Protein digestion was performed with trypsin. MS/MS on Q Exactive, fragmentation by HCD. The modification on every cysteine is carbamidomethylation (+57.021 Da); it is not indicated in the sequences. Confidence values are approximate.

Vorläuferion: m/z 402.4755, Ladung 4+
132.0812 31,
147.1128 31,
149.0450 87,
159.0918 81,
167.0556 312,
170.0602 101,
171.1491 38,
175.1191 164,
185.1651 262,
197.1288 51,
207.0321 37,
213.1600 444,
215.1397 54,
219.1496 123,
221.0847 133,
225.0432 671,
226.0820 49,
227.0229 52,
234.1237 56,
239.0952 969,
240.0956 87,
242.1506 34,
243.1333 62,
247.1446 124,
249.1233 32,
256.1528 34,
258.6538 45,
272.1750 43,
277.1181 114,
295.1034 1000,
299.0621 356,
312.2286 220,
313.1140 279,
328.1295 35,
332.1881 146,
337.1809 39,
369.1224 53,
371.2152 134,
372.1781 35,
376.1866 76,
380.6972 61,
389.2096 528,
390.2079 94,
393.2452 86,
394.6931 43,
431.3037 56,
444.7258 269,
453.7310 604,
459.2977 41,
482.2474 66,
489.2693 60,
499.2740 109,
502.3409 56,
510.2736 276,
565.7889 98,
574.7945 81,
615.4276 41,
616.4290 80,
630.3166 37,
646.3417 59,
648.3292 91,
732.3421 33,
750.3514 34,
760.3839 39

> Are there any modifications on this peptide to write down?
No, nothing to report.

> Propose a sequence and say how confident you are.
LVVFELENFQGRR - 99%

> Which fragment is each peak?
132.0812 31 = none,
147.1128 31 = none,
149.0450 87 = none,
159.0918 81 = none,
167.0556 312 = none,
170.0602 101 = none,
171.1491 38 = none,
175.1191 164 = y1,
185.1651 262 = a2,
197.1288 51 = none,
207.0321 37 = none,
213.1600 444 = b2,
215.1397 54 = none,
219.1496 123 = none,
221.0847 133 = none,
225.0432 671 = none,
226.0820 49 = none,
227.0229 52 = none,
234.1237 56 = none,
239.0952 969 = none,
240.0956 87 = none,
242.1506 34 = none,
243.1333 62 = none,
247.1446 124 = none,
249.1233 32 = none,
256.1528 34 = none,
258.6538 45 = y4²⁺,
272.1750 43 = none,
277.1181 114 = none,
295.1034 1000 = none,
299.0621 356 = none,
312.2286 220 = b3,
313.1140 279 = none,
328.1295 35 = none,
332.1881 146 = y5²⁺,
337.1809 39 = none,
369.1224 53 = none,
371.2152 134 = y3-NH3,
372.1781 35 = int. ELE,
376.1866 76 = int. VFE,
380.6972 61 = y6-NH3²⁺,
389.2096 528 = y6²⁺,
390.2079 94 = none,
393.2452 86 = none,
394.6931 43 = none,
431.3037 56 = a4,
444.7258 269 = y7-H2O²⁺,
453.7310 604 = y7²⁺,
459.2977 41 = b4,
482.2474 66 = none,
489.2693 60 = int. VFEL,
499.2740 109 = y4-NH3,
502.3409 56 = none,
510.2736 276 = y8²⁺,
565.7889 98 = y9-H2O²⁺,
574.7945 81 = y9²⁺,
615.4276 41 = none,
616.4290 80 = none,
630.3166 37 = none,
646.3417 59 = y5-NH3,
648.3292 91 = y10²⁺,
732.3421 33 = none,
750.3514 34 = none,
760.3839 39 = y6-NH3

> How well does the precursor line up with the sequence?
The expected m/z is 402.4730, making the error +6.3 ppm.